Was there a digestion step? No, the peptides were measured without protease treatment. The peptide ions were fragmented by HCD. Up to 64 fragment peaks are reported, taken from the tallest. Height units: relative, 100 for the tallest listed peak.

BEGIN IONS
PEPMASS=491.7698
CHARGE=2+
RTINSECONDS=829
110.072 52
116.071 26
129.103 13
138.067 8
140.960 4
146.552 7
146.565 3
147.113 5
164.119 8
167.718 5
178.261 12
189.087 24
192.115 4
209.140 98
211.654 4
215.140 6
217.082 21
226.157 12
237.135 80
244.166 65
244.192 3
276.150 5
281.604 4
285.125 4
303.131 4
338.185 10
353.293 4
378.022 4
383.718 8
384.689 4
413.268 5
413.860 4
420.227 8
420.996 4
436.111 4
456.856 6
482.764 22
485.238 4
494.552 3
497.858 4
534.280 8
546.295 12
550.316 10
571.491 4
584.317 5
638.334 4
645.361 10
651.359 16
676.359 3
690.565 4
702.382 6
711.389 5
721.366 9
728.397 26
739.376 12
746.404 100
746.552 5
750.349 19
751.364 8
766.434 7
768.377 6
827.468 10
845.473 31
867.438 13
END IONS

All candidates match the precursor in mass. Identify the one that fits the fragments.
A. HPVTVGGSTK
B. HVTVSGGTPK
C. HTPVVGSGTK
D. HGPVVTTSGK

B, sequence HVTVSGGTPK. b and y ions matched in the spectrum: 2 for A, 10 for B, 2 for C and 2 for D.

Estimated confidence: 0.99
Explained peaks: 746.404 (y8), 209.140 (a2), 237.135 (b2), 244.166 (y2), 110.072 (imm. H), 845.473 (y9), 728.397 (y8-18), 482.764 (precursor-18^2), 129.103 (y1-18), 226.157 (y2-18), 546.295 (y6), 739.376 (b8), 645.361 (y7), 338.185 (b3), 827.468 (y9-18), 721.366 (b8-18), 147.113 (y1), 303.131 (SGGT internal), 638.334 (b7)